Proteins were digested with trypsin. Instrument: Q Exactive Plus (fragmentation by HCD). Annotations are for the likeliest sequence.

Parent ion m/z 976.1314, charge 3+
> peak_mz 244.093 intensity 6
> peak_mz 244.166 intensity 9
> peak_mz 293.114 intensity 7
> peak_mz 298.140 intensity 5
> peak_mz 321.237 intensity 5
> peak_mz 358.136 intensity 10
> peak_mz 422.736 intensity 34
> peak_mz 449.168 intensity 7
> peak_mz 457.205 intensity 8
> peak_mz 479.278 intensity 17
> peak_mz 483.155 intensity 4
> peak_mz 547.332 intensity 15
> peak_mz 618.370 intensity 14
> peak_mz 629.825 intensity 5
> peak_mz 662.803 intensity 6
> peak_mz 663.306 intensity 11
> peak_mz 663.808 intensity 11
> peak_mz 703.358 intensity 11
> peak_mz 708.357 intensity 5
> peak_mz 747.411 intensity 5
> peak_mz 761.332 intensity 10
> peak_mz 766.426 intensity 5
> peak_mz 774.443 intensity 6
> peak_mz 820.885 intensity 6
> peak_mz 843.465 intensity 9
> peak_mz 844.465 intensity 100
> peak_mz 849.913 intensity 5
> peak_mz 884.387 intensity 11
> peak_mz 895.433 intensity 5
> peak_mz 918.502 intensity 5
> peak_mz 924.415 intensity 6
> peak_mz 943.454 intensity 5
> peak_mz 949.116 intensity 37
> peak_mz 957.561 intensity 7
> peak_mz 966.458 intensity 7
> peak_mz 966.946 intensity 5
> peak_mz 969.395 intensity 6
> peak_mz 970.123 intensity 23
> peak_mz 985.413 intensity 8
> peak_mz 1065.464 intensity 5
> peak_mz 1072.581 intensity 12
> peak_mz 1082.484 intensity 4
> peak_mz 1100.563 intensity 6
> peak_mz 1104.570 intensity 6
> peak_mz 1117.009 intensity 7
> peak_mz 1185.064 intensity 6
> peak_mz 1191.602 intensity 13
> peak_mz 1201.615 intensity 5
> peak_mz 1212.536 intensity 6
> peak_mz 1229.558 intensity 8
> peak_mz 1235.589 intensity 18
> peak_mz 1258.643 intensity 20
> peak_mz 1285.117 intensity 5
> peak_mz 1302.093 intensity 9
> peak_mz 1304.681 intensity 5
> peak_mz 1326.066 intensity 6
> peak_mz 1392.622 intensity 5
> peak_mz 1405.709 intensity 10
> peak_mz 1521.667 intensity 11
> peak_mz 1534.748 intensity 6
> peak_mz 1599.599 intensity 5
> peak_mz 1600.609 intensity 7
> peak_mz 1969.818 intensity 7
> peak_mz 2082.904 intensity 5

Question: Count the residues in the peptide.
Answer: Residues: 25.

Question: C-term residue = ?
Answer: K = lysine.

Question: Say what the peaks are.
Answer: 321.237 = y2, 547.332 = y4, 618.370 = y5, 747.411 = y6, 844.465 = y7, 422.736 = y7++, 479.278 = y8++, 1072.581 = y9, 1201.615 = y10, 1258.643 = y11, 629.825 = y11++, 1405.709 = y12, 703.358 = y12++, 1534.748 = y13, 1117.009 = y19++, 1185.064 = y20++, 1235.589 = y21++, 1285.117 = y22++, 244.093 = b2, 358.136 = b3, 457.205 = b4, 924.415 = b8, 1082.484 = b10, 1229.558 = b11, 1392.622 = b12, 1521.667 = b13, 761.332 = b13++, 1969.818 = b17, 985.413 = b17++, 2082.904 = b18, 1065.464 = b10-NH3, 1212.536 = b11-NH3, 970.123 = p-H2O+++, 293.114 = int(YE), 298.140 = int(PEA), 449.168 = int(FGED)

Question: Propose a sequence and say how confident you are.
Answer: ENNVTK(+8)DDGTFYEFGEDIPEAPER(+10)K(+8)
Posterior probability: 0.99

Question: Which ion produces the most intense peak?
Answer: The ion y7 accounts for m/z 844.465: the last 7 residues (PEAPERK), charge 1+.

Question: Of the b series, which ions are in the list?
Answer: b2, b3, b4, b8, b10, b11, b12, b13, b17 and b18.